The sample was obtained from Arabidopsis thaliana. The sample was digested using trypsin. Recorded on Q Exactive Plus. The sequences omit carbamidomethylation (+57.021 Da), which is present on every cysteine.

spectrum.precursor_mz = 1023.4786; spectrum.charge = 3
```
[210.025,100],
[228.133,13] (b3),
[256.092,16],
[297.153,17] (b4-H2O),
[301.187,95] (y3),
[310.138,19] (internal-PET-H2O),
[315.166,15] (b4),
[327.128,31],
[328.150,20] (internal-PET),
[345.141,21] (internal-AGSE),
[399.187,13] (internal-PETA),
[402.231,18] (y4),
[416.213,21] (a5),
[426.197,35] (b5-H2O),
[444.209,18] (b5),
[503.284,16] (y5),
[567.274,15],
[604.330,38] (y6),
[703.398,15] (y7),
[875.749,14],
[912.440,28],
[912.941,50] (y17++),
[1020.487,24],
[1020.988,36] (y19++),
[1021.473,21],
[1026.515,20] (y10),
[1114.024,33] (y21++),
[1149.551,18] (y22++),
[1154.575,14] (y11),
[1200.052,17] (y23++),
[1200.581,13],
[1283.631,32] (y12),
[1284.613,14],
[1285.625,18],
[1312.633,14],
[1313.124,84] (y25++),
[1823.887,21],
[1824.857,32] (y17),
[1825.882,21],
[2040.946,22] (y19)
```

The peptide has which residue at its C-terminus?
Lysine, symbol K.

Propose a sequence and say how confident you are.
VAGSEPETASVSEPTEN(+0.98)VEQDAHVTTTPGK (prob. 85%)

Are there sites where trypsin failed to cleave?
No missed sites.

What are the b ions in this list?
b3, b4 and b5.

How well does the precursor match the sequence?
The m/z calculates to 1023.4775, so the error is +1.1 ppm.

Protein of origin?
Membrane steroid-binding protein 1 (MSBP1, Q9XFM6), residues 172 to 201.